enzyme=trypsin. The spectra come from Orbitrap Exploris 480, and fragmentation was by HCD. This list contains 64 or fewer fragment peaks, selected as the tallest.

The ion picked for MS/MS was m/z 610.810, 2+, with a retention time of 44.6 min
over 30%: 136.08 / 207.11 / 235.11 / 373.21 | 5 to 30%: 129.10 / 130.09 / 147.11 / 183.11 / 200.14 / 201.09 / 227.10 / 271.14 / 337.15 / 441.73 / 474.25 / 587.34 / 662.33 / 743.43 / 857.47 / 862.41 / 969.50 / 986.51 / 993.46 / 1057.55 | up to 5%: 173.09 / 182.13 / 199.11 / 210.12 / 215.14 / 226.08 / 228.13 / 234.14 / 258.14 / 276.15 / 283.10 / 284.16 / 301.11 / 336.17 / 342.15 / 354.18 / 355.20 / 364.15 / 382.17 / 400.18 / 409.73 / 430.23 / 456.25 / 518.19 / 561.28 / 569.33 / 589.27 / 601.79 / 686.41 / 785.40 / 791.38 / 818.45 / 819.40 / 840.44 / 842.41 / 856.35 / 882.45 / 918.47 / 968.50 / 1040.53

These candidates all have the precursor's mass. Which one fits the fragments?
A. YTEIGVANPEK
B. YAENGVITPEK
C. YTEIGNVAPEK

B = YAENGVITPEK.

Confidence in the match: near certain
Peak labels: 147.11 y1, 276.15 y2, 373.21 y3, 474.25 y4, 587.34 y5, 686.41 y6, 743.43 y7, 857.47 y8, 986.51 y9, 1057.55 y10, 235.11 b2, 364.15 b3, 129.10 y1-H2O, 130.09 y1-NH3, 258.14 y2-H2O, 355.20 y3-H2O, 456.25 y4-H2O, 569.33 y5-H2O, 840.44 y8-NH3, 968.50 y9-H2O, 1040.53 y10-NH3, 518.19 b5-NH3, 207.11 a2, 173.09 int AE-CO, 199.11 int TP, 201.09 int AE, 215.14 int IT, 227.10 int PE, 271.14 int NGV, 283.10 int ENG-H2O, 301.11 int ENG, 400.18 int ENGV, 136.08 immonium Y, 969.50 y9-H2O 13C